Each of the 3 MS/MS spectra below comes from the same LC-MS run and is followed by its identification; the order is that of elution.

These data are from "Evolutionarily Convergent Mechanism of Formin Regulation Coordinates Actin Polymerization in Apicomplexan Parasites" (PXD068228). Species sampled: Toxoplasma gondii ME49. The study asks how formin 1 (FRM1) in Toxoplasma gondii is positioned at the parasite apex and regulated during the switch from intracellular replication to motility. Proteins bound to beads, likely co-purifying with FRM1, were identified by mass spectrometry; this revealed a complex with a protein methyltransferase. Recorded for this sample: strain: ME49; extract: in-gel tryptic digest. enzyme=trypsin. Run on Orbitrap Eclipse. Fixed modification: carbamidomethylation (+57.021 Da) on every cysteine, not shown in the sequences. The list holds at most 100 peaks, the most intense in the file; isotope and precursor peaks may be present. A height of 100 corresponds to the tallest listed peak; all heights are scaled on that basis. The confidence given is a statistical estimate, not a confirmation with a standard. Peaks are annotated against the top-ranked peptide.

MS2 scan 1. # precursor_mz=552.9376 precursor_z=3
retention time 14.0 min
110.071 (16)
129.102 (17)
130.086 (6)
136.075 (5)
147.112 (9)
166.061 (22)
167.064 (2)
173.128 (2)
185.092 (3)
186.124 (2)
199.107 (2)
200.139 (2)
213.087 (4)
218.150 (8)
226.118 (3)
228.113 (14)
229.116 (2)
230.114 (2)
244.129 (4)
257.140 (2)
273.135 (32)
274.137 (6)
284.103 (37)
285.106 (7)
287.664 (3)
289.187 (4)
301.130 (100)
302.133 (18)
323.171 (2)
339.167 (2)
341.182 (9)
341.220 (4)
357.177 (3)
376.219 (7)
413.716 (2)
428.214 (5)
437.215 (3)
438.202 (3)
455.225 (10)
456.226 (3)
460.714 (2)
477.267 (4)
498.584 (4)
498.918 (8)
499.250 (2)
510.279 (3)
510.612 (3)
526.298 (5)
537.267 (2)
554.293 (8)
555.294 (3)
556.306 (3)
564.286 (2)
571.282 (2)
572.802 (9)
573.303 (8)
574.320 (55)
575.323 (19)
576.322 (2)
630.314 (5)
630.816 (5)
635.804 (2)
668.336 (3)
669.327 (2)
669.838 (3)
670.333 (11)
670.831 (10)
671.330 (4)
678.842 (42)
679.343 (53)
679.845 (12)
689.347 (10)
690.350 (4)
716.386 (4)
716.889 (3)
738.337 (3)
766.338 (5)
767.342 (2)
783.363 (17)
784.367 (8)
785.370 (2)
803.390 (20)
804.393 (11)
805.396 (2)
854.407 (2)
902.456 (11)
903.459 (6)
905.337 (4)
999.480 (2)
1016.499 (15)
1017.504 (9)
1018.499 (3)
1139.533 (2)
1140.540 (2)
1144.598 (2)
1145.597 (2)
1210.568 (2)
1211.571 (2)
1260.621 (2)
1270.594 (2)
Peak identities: 110.07 immonium H, 129.10 y1-H2O+, 130.09 y1-NH3+, 136.08 immonium Y, 147.11 y1+, 185.09 int PD-CO, 199.11 int PT, 200.14 y2-H2O+, 213.09 int PD, 218.15 y2+, 230.11 int SAA, 244.13 int DK, 273.14 a2+, 274.14 a2+ isotope, 287.66 y6++, 289.19 y3+, 301.13 b2+, 302.13 b2+ isotope, 341.18 int PDK, 357.18 int PTSA, 376.22 y4+, 428.21 int PTSAA, 455.23 int PDKN, 456.23 int PDKN isotope, 477.27 y5+, 498.58 y14+++, 498.92 y14+++ isotope, 499.25 y14+++ 2nd isotope, 554.29 int PDKNV, 555.29 int PDKNV isotope, 556.31 y6-H2O+, 564.29 y11-NH3++, 572.80 y11++, 573.30 y11++ isotope, 574.32 y6+, 575.32 y6+ isotope, 576.32 y6+ 2nd isotope, 630.31 y12++, 630.82 y12++ isotope, 668.34 int PDKNVN, 669.84 y13-H2O++, 670.33 y13-NH3++, 670.83 y13-NH3++ isotope, 671.33 y13-NH3++ 2nd isotope, 678.84 y13++, 679.34 y13++ isotope, 679.85 y13++ 2nd isotope, 689.35 y7+, 690.35 y7+ isotope, 803.39 y8+, 804.39 y8+ isotope, 805.40 y8+ 2nd isotope, 902.46 y9+, 903.46 y9+ isotope, 999.48 y10-NH3+, 1016.50 y10+, 1017.50 y10+ isotope, 1018.50 y10+ 2nd isotope, 1144.60 y11+, 1145.60 y11+ isotope
Sequence: YHPDKNVNDPTSAAK
How sure: confident, 99%
Mass error: +0.4 ppm
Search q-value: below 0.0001
Species: Toxoplasma gondii

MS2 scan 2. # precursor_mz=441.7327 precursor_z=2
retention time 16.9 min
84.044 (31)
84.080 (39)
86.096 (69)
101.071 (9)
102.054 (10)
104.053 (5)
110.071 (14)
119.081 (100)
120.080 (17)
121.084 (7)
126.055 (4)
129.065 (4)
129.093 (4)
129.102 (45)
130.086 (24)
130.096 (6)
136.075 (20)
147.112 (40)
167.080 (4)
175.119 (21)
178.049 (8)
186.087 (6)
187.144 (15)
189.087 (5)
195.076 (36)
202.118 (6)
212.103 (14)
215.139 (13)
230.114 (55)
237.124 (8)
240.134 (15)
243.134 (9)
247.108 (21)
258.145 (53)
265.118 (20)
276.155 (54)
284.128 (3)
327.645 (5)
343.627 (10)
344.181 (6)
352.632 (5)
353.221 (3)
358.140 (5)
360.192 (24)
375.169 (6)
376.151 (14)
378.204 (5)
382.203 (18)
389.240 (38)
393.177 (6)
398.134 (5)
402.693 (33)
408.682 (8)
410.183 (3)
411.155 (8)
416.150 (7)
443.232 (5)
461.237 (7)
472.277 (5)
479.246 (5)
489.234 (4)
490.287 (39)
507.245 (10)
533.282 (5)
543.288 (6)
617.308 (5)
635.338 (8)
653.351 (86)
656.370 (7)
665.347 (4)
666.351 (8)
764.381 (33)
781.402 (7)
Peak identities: 84.04 immonium E-H2O, 84.08 immonium K-NH3, 86.10 immonium L/I, 101.07 immonium Q, 102.05 immonium E, 129.10 y1-H2O+, 130.09 y1-NH3+, 136.08 immonium Y, 147.11 y1+, 187.14 int TI-CO, 202.12 a2+, 212.10 b2-H2O+, 215.14 int TI, 230.11 b2+, 237.12 int YT-CO, 243.13 int IE, 247.11 int YT-H2O, 258.15 y2-H2O+, 265.12 int YT, 276.16 y2+, 344.18 int TIE, 360.19 int YTI-H2O, 375.17 b3-H2O+, 376.15 b3-NH3+, 378.20 int YTI, 382.20 y6-H2O++, 389.24 y3+, 393.18 b3+, 472.28 y4-H2O+, 490.29 y4+, 507.25 int YTIE, 635.34 y5-H2O+, 653.35 y5+, 764.38 y6-NH3+, 781.40 y6+
Sequence: TQYTIEK
How sure: confident, 99%
Mass error: +1.6 ppm
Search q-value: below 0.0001
Species: Toxoplasma gondii

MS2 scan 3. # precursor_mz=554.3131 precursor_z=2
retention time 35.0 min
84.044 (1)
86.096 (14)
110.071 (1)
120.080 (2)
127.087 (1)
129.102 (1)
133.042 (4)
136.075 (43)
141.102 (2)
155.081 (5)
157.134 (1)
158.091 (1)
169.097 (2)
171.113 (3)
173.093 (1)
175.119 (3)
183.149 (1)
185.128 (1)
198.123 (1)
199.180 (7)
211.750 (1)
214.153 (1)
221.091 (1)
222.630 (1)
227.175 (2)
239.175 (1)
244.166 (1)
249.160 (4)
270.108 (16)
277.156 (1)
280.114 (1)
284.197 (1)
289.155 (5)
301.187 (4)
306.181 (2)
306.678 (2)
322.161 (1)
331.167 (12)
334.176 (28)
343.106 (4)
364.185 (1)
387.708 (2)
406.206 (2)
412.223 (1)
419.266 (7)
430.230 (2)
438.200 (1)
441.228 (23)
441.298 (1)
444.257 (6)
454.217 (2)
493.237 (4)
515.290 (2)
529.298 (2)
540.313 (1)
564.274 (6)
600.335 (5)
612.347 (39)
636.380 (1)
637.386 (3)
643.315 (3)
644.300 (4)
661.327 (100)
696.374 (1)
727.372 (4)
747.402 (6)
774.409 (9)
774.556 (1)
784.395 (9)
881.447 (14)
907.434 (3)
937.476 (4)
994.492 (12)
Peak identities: 86.10 immonium L/I, 158.09 y1-NH3+, 175.12 y1+, 199.18 a2+, 227.18 b2+, 270.11 int PGD, 306.68 y6++, 438.20 int PGDPA, 441.23 y9++, 444.26 y4+, 515.29 y5+, 612.35 y6+, 727.37 y7+, 784.40 y8+, 881.45 y9+
Sequence: LIPGDPAPATR
How sure: confident, 99%
Mass error: +2.9 ppm
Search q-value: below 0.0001
Species: Toxoplasma gondii
Likely interfering peptide: IGYLPASGSSR (2+, m/z 554.29): 171.11 b2+, 334.18 b3+, 406.21 y4+, 493.24 y5+, 564.27 y6+, 661.33 y7+, 774.41 y8+, 937.48 y9+, 994.49 y10+